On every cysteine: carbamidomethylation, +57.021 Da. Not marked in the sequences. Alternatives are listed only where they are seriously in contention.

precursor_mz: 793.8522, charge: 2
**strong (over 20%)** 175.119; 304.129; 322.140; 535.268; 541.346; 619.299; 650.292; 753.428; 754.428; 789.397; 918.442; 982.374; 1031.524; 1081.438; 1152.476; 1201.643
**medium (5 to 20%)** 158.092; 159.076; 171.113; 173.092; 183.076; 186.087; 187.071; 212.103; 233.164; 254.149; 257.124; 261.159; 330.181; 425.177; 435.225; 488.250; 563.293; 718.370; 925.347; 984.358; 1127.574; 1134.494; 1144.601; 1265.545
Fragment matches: 175.119 y1+ +R, 535.268 y4+ +CTV, 650.292 y5+ +D, 925.347 y7+ +CD, 982.374 y8+ +G, 1081.438 y9+ +V, 1152.476 y10+ +A, 1265.545 y11+ +L, 322.140 b3+ +SSF, 435.225 b4+ +L, 158.092 y1-NH3+, 304.129 b3-H2O+, 488.250 b5-H2O+, 171.113 internal AV, 233.164 internal FL-CO, 261.159 internal FL
Proposed sequence: SSFLAVGCDDCTVR
Confidence: 0.99
Modifications: only the fixed ones
Formula: C64H103N19O24S2
Bond coverage: 8 of 13
Protein match: Pre-mRNA-splicing factor RSE1 (MMYC01_207058, A0A175VYQ0)
Precursor neutral mass: 1585.690 Da

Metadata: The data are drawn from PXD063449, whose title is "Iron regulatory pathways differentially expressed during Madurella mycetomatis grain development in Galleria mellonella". Sample origin: Madurella mycetomatis. Experimental condition: strain: MM55; material: mycelia; treatment: iron limitation; time: 7 days; medium: iron-deplete yeast nitrogen base with glucose and glutamine, pH 6.5; extract: SDS lysate, FASP tryptic digest. The enzyme used for digestion was trypsin. Spectra were recorded on Q Exactive using HCD fragmentation.